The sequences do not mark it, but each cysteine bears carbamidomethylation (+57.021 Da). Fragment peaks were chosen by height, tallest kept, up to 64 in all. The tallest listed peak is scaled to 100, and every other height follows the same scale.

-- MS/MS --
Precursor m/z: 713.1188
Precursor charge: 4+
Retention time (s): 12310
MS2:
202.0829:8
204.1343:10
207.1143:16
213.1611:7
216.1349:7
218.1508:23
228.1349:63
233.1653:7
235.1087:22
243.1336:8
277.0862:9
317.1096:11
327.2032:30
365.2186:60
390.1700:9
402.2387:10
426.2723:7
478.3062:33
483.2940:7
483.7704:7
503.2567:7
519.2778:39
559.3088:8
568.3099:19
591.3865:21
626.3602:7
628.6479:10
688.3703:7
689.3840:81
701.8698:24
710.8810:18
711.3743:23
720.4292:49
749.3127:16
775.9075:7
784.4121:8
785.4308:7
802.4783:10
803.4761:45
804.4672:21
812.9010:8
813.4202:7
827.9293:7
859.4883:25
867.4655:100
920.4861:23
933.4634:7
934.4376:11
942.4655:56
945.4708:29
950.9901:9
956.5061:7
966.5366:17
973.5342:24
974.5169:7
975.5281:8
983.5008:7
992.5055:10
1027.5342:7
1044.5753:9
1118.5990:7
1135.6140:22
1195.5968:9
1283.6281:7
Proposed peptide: KSPGLKFETFPTSFSNDVM[Oxidation]EIIFAK
Match probability: 99%
Lower-ranked matches: none
Monoisotopic mass: 2848.4357 Da; Mass error: +3.6 ppm; Explained intensity: 51%; Backbone bonds with an ion: 13 of 24; Protein match: UDP-glucuronosyltransferase (Ugt2b36, Q3UEP4); Position in protein: 68-92; Stretches of unproven order: K1-S2, P3-L5, K6-F10, P11-S13, N16-D17, A24-K25
Peak assignments: 202.08 [int(SN)] | 207.11 [int(SF-CO)] | 216.13 [b2] | 218.15 [y2] | 235.11 [int(SF)] | 243.13 [int(EI)] | 277.09 [int(M[Oxidation]E)] | 317.11 [int(SND)] | 365.22 [y3] | 390.17 [int(M[Oxidation]EI)] | 478.31 [y4] | 483.29 [b5] | 483.77 [y8 2+] | 503.26 [int(M[Oxidation]EII)] | 559.31 [b10-H2O 2+] | 568.31 [b10 2+] | 591.39 [y5] | 628.65 [b17 3+] | 701.87 [b13-H2O 2+] | 710.88 [b13 2+] | 720.43 [y6] | 775.91 [b14-NH3 2+] | 784.41 [b14 2+] | 827.93 [b15 2+] | 867.47 [y7] | 933.46 [b17-H2O 2+] | 942.47 [b17 2+] | 966.54 [y8] | 1118.60 [b10-NH3] | 1135.61 [b10] | 1195.60 [y10]

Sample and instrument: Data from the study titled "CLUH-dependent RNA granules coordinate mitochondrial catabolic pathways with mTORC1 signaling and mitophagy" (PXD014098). The material is from Mus musculus. Peptides were produced with trypsin as the protease. MS/MS on Q Exactive, fragmentation by HCD.